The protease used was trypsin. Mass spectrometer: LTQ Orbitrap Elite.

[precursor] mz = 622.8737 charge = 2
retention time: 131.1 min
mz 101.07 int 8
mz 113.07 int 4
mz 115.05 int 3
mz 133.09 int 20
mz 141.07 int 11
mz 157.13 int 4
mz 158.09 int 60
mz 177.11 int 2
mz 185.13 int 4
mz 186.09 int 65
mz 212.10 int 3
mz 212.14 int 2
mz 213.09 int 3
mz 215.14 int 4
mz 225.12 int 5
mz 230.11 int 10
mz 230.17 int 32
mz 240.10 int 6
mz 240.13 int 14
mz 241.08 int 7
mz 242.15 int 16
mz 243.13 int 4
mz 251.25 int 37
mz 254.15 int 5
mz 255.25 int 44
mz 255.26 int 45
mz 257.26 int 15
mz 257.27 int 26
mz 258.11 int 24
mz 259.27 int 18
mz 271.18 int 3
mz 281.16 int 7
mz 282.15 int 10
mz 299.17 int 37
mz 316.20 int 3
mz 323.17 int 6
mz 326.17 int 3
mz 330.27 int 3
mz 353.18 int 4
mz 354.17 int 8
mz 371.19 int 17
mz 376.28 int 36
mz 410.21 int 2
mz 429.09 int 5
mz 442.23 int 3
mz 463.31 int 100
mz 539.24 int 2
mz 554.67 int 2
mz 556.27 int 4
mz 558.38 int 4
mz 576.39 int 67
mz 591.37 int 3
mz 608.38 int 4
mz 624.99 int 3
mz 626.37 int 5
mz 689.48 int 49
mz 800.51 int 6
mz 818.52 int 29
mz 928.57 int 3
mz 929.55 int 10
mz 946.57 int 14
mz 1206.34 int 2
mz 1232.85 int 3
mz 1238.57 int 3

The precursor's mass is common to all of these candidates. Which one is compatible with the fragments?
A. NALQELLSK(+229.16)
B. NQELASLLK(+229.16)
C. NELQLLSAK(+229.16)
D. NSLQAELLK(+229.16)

Result: A, NALQELLSK(+229.16). The b and y ion matches total 9 for A, 3 for B, 1 for C and 1 for D.

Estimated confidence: 99%
Ion assignments:
101.07,immonium Q
157.13,int. AL-CO
158.09,a2
185.13,int. AL
186.09,b2
215.14,int. EL-CO
225.12,int. EL-H2O
230.11,int. QE-CO
230.17,whole tag
240.10,int. QE-H2O
242.15,int. LQ
243.13,int. EL
258.11,int. QE
271.18,a3
281.16,b3-H2O
282.15,b3-NH3
299.17,b3
353.18,int. LQE-H2O
371.19,int. LQE
376.28,y1
410.21,b4-NH3
442.23,int. ALQE
463.31,y2
539.24,b5-NH3
556.27,b5
558.38,y3-H2O
576.39,y3
689.48,y4
800.51,y5-H2O
818.52,y5
928.57,y6-H2O
929.55,y6-NH3
946.57,y6